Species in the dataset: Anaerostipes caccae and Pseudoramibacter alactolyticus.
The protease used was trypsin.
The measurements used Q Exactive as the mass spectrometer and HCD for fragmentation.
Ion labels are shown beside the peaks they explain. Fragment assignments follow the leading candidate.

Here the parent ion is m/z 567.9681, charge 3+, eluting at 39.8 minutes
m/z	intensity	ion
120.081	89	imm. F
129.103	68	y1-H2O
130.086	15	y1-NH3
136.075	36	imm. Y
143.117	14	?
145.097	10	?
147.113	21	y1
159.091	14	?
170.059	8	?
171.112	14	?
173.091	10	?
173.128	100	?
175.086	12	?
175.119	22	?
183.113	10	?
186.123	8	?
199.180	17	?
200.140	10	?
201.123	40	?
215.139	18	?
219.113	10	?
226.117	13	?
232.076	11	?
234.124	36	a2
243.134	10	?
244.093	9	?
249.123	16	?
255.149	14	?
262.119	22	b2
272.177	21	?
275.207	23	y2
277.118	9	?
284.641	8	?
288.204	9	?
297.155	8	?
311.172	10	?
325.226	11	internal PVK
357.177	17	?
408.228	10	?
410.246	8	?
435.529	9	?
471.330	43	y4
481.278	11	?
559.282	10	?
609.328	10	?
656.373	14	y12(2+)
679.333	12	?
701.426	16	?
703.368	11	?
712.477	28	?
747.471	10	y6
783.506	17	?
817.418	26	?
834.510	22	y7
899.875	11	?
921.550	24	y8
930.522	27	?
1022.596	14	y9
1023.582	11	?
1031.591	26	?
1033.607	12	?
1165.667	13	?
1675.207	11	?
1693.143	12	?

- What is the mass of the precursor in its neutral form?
  It comes to 1700.882 Da, via (m/z − 1.00728) × 3.

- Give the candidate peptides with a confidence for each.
  NFEFAATSSYLPVKK
Match confidence: very strong